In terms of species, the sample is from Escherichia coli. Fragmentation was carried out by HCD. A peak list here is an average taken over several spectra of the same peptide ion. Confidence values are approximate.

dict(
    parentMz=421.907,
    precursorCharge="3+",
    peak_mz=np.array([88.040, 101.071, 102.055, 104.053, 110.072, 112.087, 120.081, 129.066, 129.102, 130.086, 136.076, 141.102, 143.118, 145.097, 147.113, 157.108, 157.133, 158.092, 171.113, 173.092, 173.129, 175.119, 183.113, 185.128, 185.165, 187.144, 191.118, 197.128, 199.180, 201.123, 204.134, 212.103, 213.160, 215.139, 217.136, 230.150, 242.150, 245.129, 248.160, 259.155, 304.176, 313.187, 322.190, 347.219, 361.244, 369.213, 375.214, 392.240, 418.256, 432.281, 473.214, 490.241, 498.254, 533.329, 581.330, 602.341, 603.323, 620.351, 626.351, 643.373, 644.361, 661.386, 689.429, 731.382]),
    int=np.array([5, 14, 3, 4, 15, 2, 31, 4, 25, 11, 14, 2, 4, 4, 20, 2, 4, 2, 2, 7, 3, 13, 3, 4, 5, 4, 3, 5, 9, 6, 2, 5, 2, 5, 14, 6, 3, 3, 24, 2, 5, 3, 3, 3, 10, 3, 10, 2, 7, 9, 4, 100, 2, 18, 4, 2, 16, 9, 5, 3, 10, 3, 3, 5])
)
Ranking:
1. RFADLQTALTK (confident)
Mods: none
Formula: C56H94N16O17
Monoisotopic mass: 1262.6983 Da
Backbone bonds with an ion: 9 of 10
Stretches of unproven order: R1-F2
Annotation: imm(D) = 88.040, imm(Q) = 101.071, imm(R-NH3) = 112.087, imm(F) = 120.081, y1-H2O = 129.102, y1-NH3 = 130.086, internal TA-CO = 145.097, y1 = 147.113, internal AL-CO = 157.133, internal TA = 173.092, internal AL = 185.128, internal LT-CO = 187.144, internal LT-H2O = 197.128, internal LT = 215.139, y2-H2O = 230.150, internal LQ = 242.150, y2 = 248.160, b2 = 304.176, y6-H2O 2+ = 322.190, a3 = 347.219, y3 = 361.244, b3 = 375.214, y4 = 432.281, b4-NH3 = 473.214, b4 = 490.241, y5 = 533.329, b5 = 603.323, y6-H2O = 643.373, y6-NH3 = 644.361, y6 = 661.386, b6 = 731.382